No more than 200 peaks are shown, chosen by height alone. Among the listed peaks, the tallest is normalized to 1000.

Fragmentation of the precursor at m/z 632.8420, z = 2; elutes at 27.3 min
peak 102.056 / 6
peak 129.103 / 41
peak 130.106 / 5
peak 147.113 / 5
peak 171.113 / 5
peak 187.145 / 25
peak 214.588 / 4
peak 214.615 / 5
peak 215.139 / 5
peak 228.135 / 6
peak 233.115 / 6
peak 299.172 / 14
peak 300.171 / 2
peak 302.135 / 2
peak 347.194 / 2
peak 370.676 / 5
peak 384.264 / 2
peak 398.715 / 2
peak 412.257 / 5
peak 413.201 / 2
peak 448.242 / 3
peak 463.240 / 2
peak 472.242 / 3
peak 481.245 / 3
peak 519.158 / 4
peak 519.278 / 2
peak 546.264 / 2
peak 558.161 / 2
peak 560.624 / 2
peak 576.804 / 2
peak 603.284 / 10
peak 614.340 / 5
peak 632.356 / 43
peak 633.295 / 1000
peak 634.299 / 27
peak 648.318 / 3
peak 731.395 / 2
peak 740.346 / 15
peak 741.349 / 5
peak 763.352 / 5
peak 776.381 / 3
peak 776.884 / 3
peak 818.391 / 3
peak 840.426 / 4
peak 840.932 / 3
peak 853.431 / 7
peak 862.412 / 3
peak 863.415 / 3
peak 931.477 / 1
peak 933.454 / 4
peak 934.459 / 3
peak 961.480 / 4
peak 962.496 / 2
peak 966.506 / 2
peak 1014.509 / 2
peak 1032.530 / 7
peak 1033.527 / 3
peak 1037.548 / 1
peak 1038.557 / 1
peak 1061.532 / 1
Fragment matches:
mz,ion
546.264,y5
603.284,y6 +G
740.346,y7 +H
370.676,y7²⁺
853.431,y8 +I
966.506,y9 +L
1037.548,y10 +A
519.278,y10²⁺
228.135,b2 +LN
299.172,b3 +A
412.257,b4 +L
384.264,a4
102.056,immonium E
741.349,y7 M+1
1038.557,y10 M+1
Best hit: LNALIHGGGQER
Match confidence: almost certain
Monoisotopic mass: 1263.6684 Da; Matched intensity: 6%; Source protein: Cysteine desulfurase IscS (IscS, Q8IBI5); Residues: 371-382; Species: Plasmodium falciparum; Residues the ladder does not order: L1-N2, G8-R12
Probable second peptide in the scan: TLKGETTTKAVDAETAEK, charge 3, m/z 631.67; its peaks: y1 147.113, b2 215.139, y3 347.194, y4 448.242, y6 648.318, b7 731.395, y7 763.352, y8 862.412, y9 933.454

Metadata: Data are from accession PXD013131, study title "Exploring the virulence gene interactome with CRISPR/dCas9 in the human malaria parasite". Sampled organism(s): Plasmodium falciparum 3D7. Recorded for this sample: strain: 3D7. The digestion used trypsin. Spectra were acquired by HCD fragmentation; the instrument was Q Exactive HF-X.